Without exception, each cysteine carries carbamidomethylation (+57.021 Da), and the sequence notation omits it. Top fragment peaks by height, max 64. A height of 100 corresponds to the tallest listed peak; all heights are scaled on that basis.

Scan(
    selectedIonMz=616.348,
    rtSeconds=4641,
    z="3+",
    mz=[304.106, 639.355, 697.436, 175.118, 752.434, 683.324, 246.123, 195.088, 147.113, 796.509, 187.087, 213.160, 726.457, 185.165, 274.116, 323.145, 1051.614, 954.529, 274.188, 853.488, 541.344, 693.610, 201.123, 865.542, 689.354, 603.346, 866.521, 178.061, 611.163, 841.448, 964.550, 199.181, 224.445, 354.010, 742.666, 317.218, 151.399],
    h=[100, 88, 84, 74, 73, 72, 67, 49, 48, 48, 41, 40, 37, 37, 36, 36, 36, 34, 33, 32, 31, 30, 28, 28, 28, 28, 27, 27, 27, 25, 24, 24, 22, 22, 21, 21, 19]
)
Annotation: y1 +K at 147.113, y3 +AV at 317.218, y6 +ANH at 639.355, y7 +L at 752.434, y10 +SVI at 1051.614, b2 +GH at 195.088, b3 +Q at 323.145, b7 at 683.324
Candidate peptides:
1. GHQGFGVLSVILANHAVK 99%
Modified residues: none | Chemical formula: C84H135N25O22 | Share of listed intensity explained: 28% | Source protein: Ubiquitin protein ligase E3 component n-recognin 4 (UBR4, A0AAA9TU63) | Precursor neutral mass: 1846.022 Da
Another precursor seems to contribute: LRDNGVSVLVVGVGPVLR, 3+, precursor 617.04. Ions: y1 at 175.118, y5 at 541.344, y7 at 697.436, b8 at 841.448, b9 at 954.529

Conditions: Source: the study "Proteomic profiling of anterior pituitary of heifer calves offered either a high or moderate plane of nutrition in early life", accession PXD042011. Taxonomy: Bos taurus. Experimental condition: material: anterior pituitary; time: 21 weeks of age. The sample was digested using trypsin. Fragmentation was carried out by HCD, with Q Exactive HF as the instrument.